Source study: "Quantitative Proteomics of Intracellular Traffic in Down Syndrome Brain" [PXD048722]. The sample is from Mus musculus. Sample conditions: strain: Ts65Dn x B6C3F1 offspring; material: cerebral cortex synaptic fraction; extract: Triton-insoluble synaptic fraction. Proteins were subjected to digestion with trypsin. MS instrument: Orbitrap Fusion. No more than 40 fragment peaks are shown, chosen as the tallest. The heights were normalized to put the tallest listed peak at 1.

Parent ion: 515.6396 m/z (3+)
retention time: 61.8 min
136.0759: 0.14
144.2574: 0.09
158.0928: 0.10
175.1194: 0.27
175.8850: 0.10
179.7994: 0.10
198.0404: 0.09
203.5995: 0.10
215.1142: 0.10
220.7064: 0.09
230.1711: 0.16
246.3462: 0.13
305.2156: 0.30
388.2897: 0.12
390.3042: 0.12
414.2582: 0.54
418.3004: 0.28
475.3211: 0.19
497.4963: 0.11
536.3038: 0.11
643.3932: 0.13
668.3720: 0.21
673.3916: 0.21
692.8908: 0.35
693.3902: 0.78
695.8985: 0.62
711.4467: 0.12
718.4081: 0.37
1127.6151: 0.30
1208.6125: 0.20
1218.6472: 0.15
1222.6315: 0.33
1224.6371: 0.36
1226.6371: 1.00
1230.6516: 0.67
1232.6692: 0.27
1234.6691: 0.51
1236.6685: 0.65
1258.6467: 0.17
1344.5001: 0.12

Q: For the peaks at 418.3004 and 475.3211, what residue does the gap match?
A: Observed 57.0207, residue mass 57.0215, matched to glycine (G).

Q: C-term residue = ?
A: R (arginine).

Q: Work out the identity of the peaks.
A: Y immonium (136.0759), y1-NH3 (158.0928), y1 (175.1194), y2-NH3 (215.1142), whole tag (305.2156), a1 (390.3042), y4 2+ (414.2582), b1 (418.3004), b2 (475.3211), b4 (718.4081), y7 (1127.6151)

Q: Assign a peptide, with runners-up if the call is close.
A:
* [TMTpro]-IGQDYK[TMTpro]GR, 0.95

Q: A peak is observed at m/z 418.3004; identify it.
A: m/z 418.3004 represents b1, namely the first residue (I), charge 1+.

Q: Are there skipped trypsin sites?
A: Yes, 1: after K6.

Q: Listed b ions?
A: b1, b2 and b4.